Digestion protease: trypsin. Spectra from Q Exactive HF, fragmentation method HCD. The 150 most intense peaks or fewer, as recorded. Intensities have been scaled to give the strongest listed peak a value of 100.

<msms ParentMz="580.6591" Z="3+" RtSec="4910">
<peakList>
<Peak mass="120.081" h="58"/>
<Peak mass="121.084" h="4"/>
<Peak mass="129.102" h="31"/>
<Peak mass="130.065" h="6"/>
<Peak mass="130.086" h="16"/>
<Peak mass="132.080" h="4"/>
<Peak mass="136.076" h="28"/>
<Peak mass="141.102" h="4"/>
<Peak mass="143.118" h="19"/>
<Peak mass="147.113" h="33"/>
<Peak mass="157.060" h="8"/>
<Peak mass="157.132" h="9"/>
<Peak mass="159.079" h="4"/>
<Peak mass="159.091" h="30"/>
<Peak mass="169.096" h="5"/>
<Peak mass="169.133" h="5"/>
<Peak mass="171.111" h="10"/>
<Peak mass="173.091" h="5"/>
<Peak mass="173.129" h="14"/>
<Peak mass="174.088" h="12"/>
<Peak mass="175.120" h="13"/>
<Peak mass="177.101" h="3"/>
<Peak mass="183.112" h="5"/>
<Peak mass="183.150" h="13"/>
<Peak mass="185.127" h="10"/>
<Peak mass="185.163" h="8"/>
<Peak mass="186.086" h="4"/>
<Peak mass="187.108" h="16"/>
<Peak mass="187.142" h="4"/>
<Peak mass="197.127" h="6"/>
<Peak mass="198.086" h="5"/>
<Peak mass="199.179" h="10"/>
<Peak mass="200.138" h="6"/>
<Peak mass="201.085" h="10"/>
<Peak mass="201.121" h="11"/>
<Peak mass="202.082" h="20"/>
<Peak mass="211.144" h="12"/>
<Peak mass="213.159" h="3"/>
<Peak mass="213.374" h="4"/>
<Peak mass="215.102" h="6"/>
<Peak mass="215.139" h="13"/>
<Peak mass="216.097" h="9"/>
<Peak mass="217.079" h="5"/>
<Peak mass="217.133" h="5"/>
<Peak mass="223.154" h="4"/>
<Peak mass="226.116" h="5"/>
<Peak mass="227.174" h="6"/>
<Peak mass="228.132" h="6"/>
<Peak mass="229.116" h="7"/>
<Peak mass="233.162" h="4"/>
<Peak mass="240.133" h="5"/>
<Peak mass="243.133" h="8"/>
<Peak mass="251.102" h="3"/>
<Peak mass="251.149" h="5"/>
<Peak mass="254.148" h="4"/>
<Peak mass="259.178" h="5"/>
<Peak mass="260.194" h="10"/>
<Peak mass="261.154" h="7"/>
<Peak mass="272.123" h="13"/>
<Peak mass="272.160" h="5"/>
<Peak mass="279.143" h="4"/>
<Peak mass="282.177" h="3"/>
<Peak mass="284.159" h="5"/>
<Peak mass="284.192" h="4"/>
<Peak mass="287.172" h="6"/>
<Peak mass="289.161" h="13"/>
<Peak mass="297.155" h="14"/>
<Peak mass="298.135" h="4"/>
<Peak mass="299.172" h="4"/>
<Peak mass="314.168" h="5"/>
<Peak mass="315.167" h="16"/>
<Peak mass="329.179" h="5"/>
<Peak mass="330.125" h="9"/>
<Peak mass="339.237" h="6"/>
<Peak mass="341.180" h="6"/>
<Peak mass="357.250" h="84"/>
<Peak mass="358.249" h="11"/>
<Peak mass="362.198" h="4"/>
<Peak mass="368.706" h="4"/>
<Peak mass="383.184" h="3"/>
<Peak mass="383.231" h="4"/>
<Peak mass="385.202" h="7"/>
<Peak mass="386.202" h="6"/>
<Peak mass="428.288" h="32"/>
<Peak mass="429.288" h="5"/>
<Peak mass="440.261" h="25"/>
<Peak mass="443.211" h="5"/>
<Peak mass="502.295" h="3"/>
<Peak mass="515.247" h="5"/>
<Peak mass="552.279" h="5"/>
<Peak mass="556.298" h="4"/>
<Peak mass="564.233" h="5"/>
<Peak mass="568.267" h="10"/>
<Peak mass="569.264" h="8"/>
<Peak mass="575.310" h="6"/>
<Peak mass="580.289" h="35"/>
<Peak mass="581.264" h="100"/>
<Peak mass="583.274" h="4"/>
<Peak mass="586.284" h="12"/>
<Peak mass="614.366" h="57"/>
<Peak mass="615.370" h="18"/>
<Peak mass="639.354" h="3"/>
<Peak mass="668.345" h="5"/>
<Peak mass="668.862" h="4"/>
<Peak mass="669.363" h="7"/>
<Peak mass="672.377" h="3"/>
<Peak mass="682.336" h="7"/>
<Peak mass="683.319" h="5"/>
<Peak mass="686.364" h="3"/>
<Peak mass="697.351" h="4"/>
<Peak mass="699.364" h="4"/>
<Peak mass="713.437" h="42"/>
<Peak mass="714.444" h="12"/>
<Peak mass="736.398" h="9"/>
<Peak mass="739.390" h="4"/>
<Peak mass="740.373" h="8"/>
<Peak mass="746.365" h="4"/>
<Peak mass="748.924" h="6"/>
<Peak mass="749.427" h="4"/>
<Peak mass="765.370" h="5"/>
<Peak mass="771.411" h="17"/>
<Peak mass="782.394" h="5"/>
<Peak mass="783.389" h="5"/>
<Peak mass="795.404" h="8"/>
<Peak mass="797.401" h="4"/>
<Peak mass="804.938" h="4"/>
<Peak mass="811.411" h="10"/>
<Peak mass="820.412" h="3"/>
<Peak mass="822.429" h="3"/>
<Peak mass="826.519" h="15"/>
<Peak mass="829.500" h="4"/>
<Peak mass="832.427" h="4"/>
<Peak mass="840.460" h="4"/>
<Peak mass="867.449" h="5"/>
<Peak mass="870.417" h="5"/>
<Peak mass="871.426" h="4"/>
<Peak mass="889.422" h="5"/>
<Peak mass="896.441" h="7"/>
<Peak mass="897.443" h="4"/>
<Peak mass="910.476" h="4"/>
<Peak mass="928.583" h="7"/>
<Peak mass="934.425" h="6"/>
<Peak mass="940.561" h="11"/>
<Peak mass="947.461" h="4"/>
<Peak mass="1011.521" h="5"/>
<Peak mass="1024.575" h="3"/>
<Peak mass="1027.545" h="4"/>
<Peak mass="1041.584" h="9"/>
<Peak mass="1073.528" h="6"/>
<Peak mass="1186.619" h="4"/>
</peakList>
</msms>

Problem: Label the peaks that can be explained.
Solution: 129.10 [y1-18], 130.09 [y1-17], 147.11 [y1], 159.09 [imm W], 174.09 [a2], 202.08 [b2], 260.19 [y2], 272.12 [internal AEA], 272.16 [internal SIA], 287.17 [a3], 297.16 [b3-18], 299.17 [y5-17^2], 315.17 [b3], 329.18 [internal LTN], 339.24 [y3-18], 357.25 [y3], 428.29 [y4], 429.29 [y4 iso1], 515.25 [b5], 586.28 [b6], 614.37 [y5], 615.37 [y5 iso1], 682.34 [b7-17], 699.36 [b7], 713.44 [y6], 714.44 [y6 iso1], 783.39 [b8-17], 826.52 [y7], 896.44 [b9-18], 897.44 [b9-18 iso1], 940.56 [y8], 1024.58 [y9-17], 1027.55 [b10]

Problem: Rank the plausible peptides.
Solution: NSIAEALTNLVWAPLK
Probability: 0.99

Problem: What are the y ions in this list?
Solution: y1, y2, y3, y4, y5, y6, y7 and y8.

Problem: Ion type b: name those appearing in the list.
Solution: b2, b3, b5, b6, b7 and b10.